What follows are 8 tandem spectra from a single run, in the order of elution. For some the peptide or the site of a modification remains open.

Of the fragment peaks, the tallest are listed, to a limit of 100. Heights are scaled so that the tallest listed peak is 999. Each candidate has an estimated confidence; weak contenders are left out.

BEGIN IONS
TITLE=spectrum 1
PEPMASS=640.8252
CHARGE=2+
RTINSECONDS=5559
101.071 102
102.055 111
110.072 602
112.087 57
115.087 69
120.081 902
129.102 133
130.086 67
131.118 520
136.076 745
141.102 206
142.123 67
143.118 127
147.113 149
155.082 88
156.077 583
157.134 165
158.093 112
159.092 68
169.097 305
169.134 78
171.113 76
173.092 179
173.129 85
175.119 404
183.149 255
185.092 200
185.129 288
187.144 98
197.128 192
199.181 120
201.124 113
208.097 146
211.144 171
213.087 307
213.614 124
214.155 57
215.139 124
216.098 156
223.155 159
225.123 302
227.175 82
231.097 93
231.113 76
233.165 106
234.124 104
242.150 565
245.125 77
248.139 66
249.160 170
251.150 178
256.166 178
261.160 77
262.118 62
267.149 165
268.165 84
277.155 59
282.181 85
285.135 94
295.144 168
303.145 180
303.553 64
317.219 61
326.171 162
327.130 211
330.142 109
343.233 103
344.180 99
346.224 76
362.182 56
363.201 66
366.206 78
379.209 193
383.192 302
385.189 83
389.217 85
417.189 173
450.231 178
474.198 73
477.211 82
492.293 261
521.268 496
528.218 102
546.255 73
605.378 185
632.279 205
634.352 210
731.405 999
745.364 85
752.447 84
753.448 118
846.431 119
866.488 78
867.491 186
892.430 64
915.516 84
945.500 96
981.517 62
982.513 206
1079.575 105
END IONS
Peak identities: 156.08 = y1; 303.15 = y2; 417.19 = y3; 632.28 = y5; 745.36 = y6; 892.43 = y7; 242.15 = b2; 389.22 = b3; 285.14 = y2-H2O; 528.22 = y4-NH3; 225.12 = b2-NH3; 214.16 = a2; 330.14 = SQN internal; 477.21 = SQNF internal; 101.07 = imm Q; 110.07 = imm H; 120.08 = imm F
What it could be:
1. IQFFLSQNFH 0.99
PTMs: none; Precursor neutral mass: 1279.636 Da; Termini: one end was not made by the enzyme

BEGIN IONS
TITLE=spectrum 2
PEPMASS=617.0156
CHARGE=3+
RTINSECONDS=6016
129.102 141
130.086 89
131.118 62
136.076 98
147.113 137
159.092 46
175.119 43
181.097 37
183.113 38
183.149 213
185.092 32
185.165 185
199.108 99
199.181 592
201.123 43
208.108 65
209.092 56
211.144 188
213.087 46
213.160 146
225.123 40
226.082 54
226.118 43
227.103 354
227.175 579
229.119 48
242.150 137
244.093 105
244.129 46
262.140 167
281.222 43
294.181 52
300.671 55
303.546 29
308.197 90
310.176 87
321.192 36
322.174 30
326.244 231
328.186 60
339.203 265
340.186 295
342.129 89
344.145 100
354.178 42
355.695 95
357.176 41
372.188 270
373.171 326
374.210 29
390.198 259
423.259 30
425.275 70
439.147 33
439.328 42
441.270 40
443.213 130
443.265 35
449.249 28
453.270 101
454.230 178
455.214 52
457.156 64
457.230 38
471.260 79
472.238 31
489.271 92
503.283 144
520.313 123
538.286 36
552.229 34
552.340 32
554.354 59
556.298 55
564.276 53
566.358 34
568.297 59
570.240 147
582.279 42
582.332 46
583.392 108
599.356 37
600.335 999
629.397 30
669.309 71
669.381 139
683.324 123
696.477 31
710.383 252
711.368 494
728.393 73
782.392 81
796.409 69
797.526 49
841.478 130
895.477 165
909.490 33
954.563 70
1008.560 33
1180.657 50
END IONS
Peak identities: 147.11 = y1; 262.14 = y2; 390.20 = y3; 503.28 = y4; 600.34 = y5; 300.67 = y5++; 728.39 = y6; 841.48 = y7; 954.56 = y8; 1180.66 = y10; 227.18 = b2; 326.24 = b3; 439.33 = b4; 554.35 = b5; 669.38 = b6; 895.48 = b8; 1008.56 = b9; 129.10 = y1-H2O; 130.09 = y1-NH3; 244.13 = y2-H2O; 372.19 = y3-H2O; 373.17 = y3-NH3; 710.38 = y6-H2O; 711.37 = y6-NH3; 355.70 = y6-H2O++; 199.18 = a2; 183.15 = PI-CO internal; 185.09 = DP-CO internal; 185.17 = LV-CO internal; 199.11 = PE-CO internal; 201.12 = LD-CO internal; 209.09 = PE-H2O internal; 211.14 = PI internal; 213.09 = DP internal; 213.16 = LV internal; 226.12 = QP internal; 227.10 = PE internal; 229.12 = LD internal; 242.15 = IQ internal; 244.09 = QD internal; 322.17 = PEL-H2O internal; 328.19 = VLD internal; 339.20 = IQP internal; 340.19 = PEL internal; 342.13 = DPE internal; 344.15 = LDD internal; 357.18 = IQD internal; 441.27 = LVLD internal; 443.21 = VLDD internal; 453.27 = PELI internal; 454.23 = PIQD internal; 455.21 = DPEL internal; 457.16 = DDPE internal
What it could be:
1. LLVLDDPELIQPIQDK 0.99
PTMs: none; Precursor neutral mass: 1848.025 Da; Termini: one end was not made by the enzyme

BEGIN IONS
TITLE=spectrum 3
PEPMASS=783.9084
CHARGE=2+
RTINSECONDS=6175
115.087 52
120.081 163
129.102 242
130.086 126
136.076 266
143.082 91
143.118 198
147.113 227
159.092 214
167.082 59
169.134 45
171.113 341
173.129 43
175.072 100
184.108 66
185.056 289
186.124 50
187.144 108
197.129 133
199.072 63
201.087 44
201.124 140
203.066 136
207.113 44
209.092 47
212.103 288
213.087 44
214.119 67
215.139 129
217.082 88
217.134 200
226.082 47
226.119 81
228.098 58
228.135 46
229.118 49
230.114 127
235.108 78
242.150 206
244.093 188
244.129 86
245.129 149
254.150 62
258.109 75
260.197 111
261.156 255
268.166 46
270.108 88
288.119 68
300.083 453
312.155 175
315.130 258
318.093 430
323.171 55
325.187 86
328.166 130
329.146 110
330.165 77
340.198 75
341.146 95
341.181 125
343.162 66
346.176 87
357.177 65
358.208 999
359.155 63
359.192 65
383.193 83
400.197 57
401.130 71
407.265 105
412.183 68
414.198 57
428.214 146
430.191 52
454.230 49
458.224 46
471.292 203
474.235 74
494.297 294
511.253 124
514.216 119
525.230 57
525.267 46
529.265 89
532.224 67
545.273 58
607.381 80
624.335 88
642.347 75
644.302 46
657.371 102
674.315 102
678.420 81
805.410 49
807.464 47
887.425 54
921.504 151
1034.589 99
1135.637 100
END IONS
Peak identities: 147.11 = y1; 260.20 = y2; 407.27 = y3; 494.30 = y4; 607.38 = y5; 678.42 = y6; 807.46 = y7; 921.50 = y8; 1034.59 = y9; 1135.64 = y10; 203.07 = b2; 318.09 = b3; 532.22 = b5; 129.10 = y1-H2O; 130.09 = y1-NH3; 185.06 = b2-H2O; 300.08 = b3-H2O; 514.22 = b5-H2O; 175.07 = a2; 312.16 = DLT-H2O internal; 315.13 = NEA internal; 330.17 = DLT internal; 357.18 = INE internal; 428.21 = INEA internal; 458.22 = TINE internal; 120.08 = imm F
What it could be:
1. DSDLTINEAISFIK via the M+1 peak 0.99
PTMs: none; Precursor neutral mass: 1565.802 Da (M+1 peak)

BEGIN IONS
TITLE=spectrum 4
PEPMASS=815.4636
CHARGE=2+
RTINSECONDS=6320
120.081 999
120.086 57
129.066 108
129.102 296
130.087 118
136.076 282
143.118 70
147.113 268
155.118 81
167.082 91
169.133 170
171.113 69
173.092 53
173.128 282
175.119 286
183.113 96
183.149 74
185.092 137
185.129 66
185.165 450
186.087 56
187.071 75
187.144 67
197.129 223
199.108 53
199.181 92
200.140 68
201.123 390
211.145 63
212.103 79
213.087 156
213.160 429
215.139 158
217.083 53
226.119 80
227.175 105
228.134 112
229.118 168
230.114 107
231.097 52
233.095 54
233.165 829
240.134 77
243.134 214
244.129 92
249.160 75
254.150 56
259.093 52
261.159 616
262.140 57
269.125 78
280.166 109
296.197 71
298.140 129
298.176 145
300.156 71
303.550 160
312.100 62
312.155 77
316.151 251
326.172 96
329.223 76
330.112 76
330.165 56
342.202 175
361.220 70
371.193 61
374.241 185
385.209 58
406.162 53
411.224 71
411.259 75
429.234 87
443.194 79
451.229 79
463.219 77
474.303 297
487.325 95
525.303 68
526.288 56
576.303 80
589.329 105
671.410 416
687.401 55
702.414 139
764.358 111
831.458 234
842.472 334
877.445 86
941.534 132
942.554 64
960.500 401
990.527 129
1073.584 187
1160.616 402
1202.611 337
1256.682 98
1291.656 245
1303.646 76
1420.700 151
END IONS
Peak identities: 147.11 = y1; 487.33 = y4; 671.41 = y6; 842.47 = y8; 941.53 = y9; 261.16 = b2; 374.24 = b3; 576.30 = b5; 1256.68 = b12; 129.10 = y1-H2O; 130.09 = y1-NH3; 244.13 = y2-NH3; 233.17 = a2; 269.13 = GNP internal; 280.17 = PSL-H2O internal; 298.14 = LSD-H2O internal; 298.18 = PSL internal; 316.15 = LSD internal; 385.21 = DLVG internal; 411.26 = PSLL internal; 429.23 = LSDL internal; 463.22 = FLSD internal; 525.30 = PSLLN internal; 120.08 = imm F
What it could be:
1. LFLSDLVGNPSLLNK 0.99
PTMs: none; Precursor neutral mass: 1628.913 Da; Termini: one end was not made by the enzyme

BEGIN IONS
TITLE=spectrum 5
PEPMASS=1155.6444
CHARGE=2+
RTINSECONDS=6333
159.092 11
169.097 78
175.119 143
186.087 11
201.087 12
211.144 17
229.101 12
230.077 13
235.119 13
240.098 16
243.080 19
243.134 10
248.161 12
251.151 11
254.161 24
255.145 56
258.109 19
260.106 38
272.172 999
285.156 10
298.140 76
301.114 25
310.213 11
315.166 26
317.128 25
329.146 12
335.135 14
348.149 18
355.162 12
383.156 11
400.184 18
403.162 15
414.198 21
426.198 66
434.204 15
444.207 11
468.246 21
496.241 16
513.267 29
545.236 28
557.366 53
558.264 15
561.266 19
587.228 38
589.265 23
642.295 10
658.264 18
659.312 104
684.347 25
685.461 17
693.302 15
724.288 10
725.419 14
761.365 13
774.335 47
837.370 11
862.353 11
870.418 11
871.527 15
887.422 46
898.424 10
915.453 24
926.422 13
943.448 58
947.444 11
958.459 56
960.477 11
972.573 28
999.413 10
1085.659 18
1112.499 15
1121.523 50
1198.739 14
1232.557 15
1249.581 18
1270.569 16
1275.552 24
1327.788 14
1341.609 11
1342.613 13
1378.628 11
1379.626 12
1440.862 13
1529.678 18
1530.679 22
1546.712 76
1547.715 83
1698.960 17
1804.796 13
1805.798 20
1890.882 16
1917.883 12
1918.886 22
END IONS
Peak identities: 248.16 = y2; 557.37 = y5; 685.46 = y6; 871.53 = y8; 972.57 = y9; 1085.66 = y10; 1198.74 = y11; 1327.79 = y12; 1440.86 = y13; 1698.96 = y15; 513.27 = b5; 870.42 = b8; 496.24 = b5-NH3
What it could be:
1. VLDNAVEELELITGQ(deam)KPLVTK 0.90
PTMs: deamidation on Q15; Precursor neutral mass: 2309.274 Da

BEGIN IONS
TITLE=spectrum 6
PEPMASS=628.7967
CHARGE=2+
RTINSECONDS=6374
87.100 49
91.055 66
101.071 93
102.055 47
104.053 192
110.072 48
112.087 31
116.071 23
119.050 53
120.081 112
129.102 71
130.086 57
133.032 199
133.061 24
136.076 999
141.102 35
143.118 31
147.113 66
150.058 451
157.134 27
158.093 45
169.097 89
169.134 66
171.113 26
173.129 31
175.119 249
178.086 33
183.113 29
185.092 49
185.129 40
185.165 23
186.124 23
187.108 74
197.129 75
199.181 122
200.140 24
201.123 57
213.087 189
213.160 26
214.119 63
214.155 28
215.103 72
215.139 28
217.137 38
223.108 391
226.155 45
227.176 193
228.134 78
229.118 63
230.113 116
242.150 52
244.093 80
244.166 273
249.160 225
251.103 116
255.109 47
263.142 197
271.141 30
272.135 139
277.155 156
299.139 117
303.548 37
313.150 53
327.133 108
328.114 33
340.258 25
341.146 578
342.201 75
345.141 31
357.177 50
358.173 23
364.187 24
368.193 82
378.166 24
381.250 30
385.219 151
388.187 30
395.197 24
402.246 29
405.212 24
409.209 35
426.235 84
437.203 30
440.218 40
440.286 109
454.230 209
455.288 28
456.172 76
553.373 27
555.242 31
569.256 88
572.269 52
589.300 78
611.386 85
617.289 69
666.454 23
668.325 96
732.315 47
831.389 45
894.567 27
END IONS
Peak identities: 150.06 = y1; 263.14 = y2; 215.10 = b2; 555.24 = b5; 668.33 = b6; 831.39 = b7; 187.11 = a2; 328.11 = DPD internal; 341.15 = PDQ internal; 357.18 = DQL internal; 405.21 = QLY internal; 440.22 = LYY internal; 454.23 = PDQL internal; 456.17 = DPDQ internal; 101.07 = imm Q; 104.05 = imm M; 136.08 = imm Y
What it could be:
1. VDPDQLYYLM 0.80
2. another sequence or form 0.20
Precursor neutral mass: 1255.579 Da

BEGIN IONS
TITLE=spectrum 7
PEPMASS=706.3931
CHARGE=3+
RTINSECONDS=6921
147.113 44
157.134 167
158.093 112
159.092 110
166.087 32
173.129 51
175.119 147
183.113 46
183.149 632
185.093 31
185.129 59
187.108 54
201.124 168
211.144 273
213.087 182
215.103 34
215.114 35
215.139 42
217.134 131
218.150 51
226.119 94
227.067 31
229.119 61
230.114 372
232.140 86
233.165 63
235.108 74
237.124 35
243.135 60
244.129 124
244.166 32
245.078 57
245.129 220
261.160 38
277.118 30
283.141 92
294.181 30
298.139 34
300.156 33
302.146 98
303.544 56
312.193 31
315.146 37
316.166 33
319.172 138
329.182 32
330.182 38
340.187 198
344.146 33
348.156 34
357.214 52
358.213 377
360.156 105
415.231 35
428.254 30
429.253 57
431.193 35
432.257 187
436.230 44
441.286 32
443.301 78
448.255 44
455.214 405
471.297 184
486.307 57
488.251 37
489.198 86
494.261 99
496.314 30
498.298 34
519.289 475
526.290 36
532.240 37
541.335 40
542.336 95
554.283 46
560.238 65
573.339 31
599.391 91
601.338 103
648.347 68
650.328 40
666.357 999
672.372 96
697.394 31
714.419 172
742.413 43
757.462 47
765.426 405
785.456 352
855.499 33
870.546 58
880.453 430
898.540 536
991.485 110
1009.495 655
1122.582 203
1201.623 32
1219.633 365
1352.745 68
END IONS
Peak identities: nothing assigned
What it could be: no peptide assigned
Precursor neutral mass: 2116.157 Da

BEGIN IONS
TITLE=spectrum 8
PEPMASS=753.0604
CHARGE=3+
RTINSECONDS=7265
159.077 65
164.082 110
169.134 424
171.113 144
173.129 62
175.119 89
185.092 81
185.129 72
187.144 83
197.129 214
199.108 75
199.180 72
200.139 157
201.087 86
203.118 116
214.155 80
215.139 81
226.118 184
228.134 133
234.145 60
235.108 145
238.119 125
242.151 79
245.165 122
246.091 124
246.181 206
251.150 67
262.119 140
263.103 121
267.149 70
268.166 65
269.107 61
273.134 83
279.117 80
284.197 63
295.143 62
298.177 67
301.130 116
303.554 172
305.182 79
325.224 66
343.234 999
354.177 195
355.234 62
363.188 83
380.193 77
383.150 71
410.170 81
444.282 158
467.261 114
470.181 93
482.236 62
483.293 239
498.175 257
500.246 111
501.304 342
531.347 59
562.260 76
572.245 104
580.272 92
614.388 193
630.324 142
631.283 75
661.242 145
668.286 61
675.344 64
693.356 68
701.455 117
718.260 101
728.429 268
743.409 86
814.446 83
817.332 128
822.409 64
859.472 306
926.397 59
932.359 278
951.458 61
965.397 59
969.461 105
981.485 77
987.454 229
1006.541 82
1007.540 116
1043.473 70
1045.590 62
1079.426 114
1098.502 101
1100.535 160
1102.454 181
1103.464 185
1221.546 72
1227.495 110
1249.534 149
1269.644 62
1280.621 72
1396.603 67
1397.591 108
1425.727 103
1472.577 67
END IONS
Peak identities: 363.19 = y3; 500.25 = y4; 631.28 = y5; 987.45 = y8; 1100.54 = y9; 226.12 = b2; 354.18 = b3; 467.26 = b4; 630.32 = b5; 743.41 = b6; 814.45 = b7; 482.24 = y4-H2O
What it could be:
1. PQQLYLAETILDQLMHSEK 0.90
PTMs: none; Precursor neutral mass: 2256.159 Da

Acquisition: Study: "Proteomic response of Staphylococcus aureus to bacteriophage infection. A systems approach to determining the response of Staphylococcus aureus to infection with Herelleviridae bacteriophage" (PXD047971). The origin of the sample is Staphylococcus aureus. Cells were lysed with lysostaphin and deoxycholate, reduced with TCEP, alkylated with chloroacetamide, precipitated with chloroform-methanol, digested with trypsin and desalted on C18. Analysis was by nanoLC reversed-phase C18 on a Q Exactive HF-X with nano-ESI. Conditions of this sample: strain: SA191REV (sequence type 239); material: cells; medium: LB. The digesting enzyme was trypsin.